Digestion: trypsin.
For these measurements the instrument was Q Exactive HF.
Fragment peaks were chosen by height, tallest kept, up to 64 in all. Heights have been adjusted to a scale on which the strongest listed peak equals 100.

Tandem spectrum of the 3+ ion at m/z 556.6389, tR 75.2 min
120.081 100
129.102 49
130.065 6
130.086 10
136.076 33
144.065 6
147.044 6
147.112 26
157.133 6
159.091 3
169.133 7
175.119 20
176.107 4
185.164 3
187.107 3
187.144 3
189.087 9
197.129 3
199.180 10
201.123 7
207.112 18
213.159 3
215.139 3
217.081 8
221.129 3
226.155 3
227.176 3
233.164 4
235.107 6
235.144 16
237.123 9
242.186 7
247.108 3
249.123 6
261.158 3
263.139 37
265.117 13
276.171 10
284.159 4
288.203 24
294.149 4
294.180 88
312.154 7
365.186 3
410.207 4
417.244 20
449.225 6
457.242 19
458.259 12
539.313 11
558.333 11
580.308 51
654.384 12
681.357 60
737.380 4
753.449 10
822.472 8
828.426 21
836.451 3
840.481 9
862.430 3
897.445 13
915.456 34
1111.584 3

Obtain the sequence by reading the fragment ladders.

In neutral form, the 3+ precursor at m/z 556.6389 has a mass of 1666.895 Da.

Stepping through the y ions from the C-terminus, beginning from water plus a proton (19.018):
y1 175.119: +156.101 = R
y2 288.203: +113.084 = L/I
y3 417.244: +129.041 = E
y4 580.308: +163.064 = Y
y5 681.357: +101.049 = T
y6 828.426: +147.069 = F
y7 915.456: +87.030 = S
y9 1111.584: +196.128 = a gap consistent with P + V
Subtracting the last y ion from MH+: 556.32 = an unassigned stretch

Stepping through the b ions from the N-terminus, beginning from a proton (1.007):
b2 217.081: +216.074 = a gap consistent with D + T, or E + S
b4 458.259: +241.178 = a gap consistent with K + L/I
b6 654.384: +196.125 = a gap consistent with P + V
b7 753.449: +99.065 = V
b8 840.481: +87.032 = S

Across the two ladders, b 458.259 to the complement of y 1111.584: 99.07 = V
Across the two ladders, b 654.384 to the complement of y 1111.584: 97.06 = P

Sequence with mass gaps: [gap 216.074][gap 241.178]VPVSFTYELR. L stands for leucine or isoleucine, which have the same mass.

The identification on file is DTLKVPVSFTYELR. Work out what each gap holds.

216.074 Da is DT, whose residues add up to 216.075.
241.178 Da is LK, whose residues add up to 241.179.
Total: 1666.893 Da calculated, 1666.895 Da from the precursor.

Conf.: 99%
Peak labels: 120.081 is immonium F, 136.076 is immonium Y, 169.133 is internal VP-CO, 175.119 is y1, 187.107 is internal VS, 187.144 is internal TL-CO, 189.087 is a2, 197.129 is internal VP, 207.112 is internal SF-CO, 215.139 is internal TL, 217.081 is b2, 221.129 is internal FT-CO, 235.107 is internal SF, 237.123 is internal TY-CO, 242.186 is internal LK, 247.108 is internal TY-H2O, 249.123 is internal FT, 265.117 is internal TY, 284.159 is internal PVS, 288.203 is y2, 312.154 is b3-H2O, 417.244 is y3, 449.225 is y7-H2O(2+), 458.259 is b4, 539.313 is b5-H2O, 580.308 is y4, 654.384 is b6, 681.357 is y5, 753.449 is b7, 822.472 is b8-H2O, 828.426 is y6, 840.481 is b8, 897.445 is y7-H2O, 915.456 is y7, 1111.584 is y9